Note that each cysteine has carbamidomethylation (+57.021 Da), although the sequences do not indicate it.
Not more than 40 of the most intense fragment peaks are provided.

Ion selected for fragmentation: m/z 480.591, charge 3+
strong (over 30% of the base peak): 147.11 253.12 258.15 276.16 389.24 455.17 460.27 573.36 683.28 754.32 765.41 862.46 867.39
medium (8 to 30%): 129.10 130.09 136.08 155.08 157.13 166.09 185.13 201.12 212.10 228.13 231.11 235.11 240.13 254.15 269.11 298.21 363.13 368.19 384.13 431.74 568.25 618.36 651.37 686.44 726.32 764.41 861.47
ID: MHDALDALLALEK
Estimated confidence: 99%
Could also be: nothing close
Calculated monoisotopic mass: 1438.7490 Da; Explained intensity: 61%; Bonds covered: 11 of 12; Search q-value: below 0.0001; Observed mass: 1438.751 Da; Order not fixed by the main ion series: M1-H2
Assigned peaks: y1-H2O 129.10; y1-NH3 130.09; y1 147.11; internal AL-CO 157.13; internal AL 185.13; y2-H2O 258.15; b2 269.11; y2 276.16; internal ALL 298.21; b3 384.13; y3 389.24; b4 455.17; y4 460.27; b5 568.25; y5 573.36; b6 683.28; y6 686.44; a7 726.32; b7 754.32; b8 867.39

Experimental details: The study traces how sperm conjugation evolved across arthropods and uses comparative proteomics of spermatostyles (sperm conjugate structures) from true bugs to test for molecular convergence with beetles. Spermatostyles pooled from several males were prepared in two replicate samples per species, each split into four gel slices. Sample conditions: organism: Cuerna striata; material: spermatostyles (pooled from several males); extract: SDS-PAGE gel slice, in-gel tryptic digest; fraction: gel slice 3. enzyme=trypsin. Note that the instrument was Orbitrap Fusion Lumos.